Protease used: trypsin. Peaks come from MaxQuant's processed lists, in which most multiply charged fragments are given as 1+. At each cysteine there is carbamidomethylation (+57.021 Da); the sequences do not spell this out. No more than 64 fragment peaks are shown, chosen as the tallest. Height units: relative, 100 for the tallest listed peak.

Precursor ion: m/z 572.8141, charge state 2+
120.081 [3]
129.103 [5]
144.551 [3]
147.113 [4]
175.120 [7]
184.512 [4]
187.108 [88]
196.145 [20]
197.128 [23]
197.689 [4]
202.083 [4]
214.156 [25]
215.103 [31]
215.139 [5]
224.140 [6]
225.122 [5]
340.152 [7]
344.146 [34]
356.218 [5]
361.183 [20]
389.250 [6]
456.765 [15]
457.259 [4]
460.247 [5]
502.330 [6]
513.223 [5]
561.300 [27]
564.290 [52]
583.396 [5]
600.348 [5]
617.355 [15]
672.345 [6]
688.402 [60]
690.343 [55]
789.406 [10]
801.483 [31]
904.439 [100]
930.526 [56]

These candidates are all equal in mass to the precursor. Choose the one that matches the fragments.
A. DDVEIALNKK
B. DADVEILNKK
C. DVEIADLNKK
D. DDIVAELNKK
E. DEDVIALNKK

DVEIADLNKK, candidate C. Matching b and y ions: 3 for A, 3 for B, 9 for C, 5 for D and 3 for E.

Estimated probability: 0.99
Interpreted peaks: 147.11 -> y1 | 389.25 -> y3 | 502.33 -> y4 | 617.36 -> y5 | 688.40 -> y6 | 801.48 -> y7 | 930.53 -> y8 | 215.10 -> b2 | 344.15 -> b3 | 129.10 -> y1-H2O | 456.77 -> y8-H2O²⁺ | 457.26 -> y8-NH3²⁺ | 187.11 -> a2